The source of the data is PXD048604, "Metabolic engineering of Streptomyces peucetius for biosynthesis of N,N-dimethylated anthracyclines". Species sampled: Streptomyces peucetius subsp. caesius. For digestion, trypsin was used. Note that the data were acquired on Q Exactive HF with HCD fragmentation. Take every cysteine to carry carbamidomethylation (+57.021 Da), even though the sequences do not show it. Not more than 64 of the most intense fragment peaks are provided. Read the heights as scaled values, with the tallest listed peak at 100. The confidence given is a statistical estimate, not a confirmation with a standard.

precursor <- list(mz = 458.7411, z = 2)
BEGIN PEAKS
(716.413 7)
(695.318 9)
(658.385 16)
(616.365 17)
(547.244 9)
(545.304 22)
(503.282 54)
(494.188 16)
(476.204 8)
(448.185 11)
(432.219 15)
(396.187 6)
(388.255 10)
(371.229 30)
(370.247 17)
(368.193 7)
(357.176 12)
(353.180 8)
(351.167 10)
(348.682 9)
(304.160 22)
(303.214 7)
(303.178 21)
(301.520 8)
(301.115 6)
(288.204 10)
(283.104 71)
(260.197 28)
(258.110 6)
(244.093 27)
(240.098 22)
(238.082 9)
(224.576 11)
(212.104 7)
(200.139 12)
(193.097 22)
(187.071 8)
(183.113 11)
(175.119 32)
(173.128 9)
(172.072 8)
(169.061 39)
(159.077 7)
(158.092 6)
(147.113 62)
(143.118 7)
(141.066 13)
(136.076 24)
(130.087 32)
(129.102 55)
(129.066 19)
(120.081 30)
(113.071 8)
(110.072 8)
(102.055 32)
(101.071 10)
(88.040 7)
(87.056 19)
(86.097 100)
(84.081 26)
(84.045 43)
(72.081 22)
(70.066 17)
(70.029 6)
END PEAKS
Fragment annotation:
  147.113 y1 +K
  260.197 y2 +L
  388.255 y3 +Q
  503.282 y4 +D
  616.365 y5 +L
  187.071 b2 +EG
  301.115 b3 +N
  129.102 y1-H2O
  130.087 y1-NH3
  370.247 y3-H2O
  371.229 y3-NH3
  169.061 b2-H2O
  283.104 b3-H2O
  396.187 b4-H2O
  102.055 a1
  159.077 a2
  172.072 int. GN
  244.093 int. DQ
  357.176 int. LDQ
  84.045 Imm-E-H2O
  84.081 Imm-K-NH3
  86.097 Imm-L/I
  87.056 Imm-N
  88.040 Imm-D
  101.071 Imm-Q
Candidates:
1) EGNLDQLK (confidence 0.99)
Mods: none
Molecular formula: C38H65N11O15
Calculated monoisotopic mass: 915.4662 Da
Explained intensity: 58%
Backbone bonds with an ion: 6 of 7
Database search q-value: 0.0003
Stretches of unproven order: E1-G2